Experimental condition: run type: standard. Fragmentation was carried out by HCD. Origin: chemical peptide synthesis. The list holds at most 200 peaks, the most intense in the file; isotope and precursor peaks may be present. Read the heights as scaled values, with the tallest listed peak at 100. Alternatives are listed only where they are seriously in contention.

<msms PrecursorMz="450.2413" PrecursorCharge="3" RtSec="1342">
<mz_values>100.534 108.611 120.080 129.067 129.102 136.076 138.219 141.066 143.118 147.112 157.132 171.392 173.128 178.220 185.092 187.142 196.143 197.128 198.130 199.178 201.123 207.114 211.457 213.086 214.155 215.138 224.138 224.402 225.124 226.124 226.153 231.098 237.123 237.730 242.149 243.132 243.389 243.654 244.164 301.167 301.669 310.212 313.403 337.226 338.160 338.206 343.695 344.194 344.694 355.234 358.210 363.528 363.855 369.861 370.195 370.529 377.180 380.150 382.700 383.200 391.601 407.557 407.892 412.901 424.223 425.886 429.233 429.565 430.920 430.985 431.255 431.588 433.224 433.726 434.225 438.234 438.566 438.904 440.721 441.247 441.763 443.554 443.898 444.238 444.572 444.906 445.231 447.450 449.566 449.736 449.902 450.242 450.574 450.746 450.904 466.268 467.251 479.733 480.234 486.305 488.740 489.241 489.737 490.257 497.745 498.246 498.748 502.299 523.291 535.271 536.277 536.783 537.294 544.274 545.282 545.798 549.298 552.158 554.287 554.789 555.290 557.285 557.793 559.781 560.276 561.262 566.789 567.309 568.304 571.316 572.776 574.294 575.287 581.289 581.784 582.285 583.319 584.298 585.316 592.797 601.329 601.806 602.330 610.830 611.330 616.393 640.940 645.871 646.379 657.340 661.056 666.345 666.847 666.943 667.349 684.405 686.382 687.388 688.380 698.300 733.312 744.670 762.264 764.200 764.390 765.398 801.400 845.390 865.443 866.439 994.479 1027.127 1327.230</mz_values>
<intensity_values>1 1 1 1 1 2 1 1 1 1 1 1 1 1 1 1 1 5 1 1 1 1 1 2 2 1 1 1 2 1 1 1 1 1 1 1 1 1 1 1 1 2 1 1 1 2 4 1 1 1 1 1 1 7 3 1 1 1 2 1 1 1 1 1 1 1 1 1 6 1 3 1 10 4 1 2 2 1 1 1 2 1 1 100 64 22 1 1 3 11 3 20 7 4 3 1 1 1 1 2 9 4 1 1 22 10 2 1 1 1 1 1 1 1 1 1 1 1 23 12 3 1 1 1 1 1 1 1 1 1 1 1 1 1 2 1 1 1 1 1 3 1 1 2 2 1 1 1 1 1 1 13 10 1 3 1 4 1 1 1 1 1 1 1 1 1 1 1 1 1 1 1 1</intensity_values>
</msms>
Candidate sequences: {"QLIETYDKNPK": 0.99}
Modified residues: none; Theoretical neutral mass: 1347.7034 Da; Precursor mass error: -1.0 ppm; Explained intensity: 75%; Backbone bonds with an ion: 10 of 10; Observed mass: 1347.702 Da; Order taken from the database: none
Annotation: 129.10 [y1-H2O], 136.08 [Imm-Y], 147.11 [y1], 213.09 [internal ET-H2O], 214.16 [a2], 215.14 [internal IE-CO], 224.14 [b2-H2O], 225.12 [b2-NH3], 226.15 [y2-H2O], 231.10 [internal ET], 242.15 [b2], 243.13 [internal IE], 243.65 [y4++], 244.16 [y2], 301.17 [y5++], 301.67 [y5++ isotope], 337.23 [b3-H2O], 338.21 [b3-NH3], 355.23 [b3], 358.21 [y3], 369.86 [y9+++], 370.20 [y9+++ isotope], 370.53 [y9+++ 2nd isotope], 382.70 [y6++], 383.20 [y6++ isotope], 407.56 [y10+++], 407.89 [y10+++ isotope], 424.22 [y7-H2O++], 433.22 [y7++], 433.73 [y7++ isotope], 434.23 [y7++ 2nd isotope], 444.24 [parent-H2O+++], 444.57 [parent-H2O+++ isotope], 444.91 [parent-H2O+++ 2nd isotope], 450.24 [parent+++], 450.57 [parent+++ isotope], 466.27 [b4-H2O], 467.25 [b4-NH3], 486.31 [y4], 488.74 [y8-H2O++], 489.24 [y8-H2O++ isotope], 497.75 [y8++], 498.25 [y8++ isotope], 498.75 [y8++ 2nd isotope], 544.27 [b9-H2O++], 545.28 [y9-H2O++], 554.29 [y9++], 554.79 [y9++ isotope], 555.29 [y9++ 2nd isotope], 567.31 [b5-H2O], 568.30 [b5-NH3], 583.32 [y5-H2O], 584.30 [y5-NH3], 592.80 [b10-H2O++], 601.33 [y5], 601.81 [b10++], 602.33 [y5 isotope], 610.83 [y10++], 611.33 [y10++ isotope], 764.39 [y6], 765.40 [y6 isotope], 865.44 [y7], 994.48 [y8]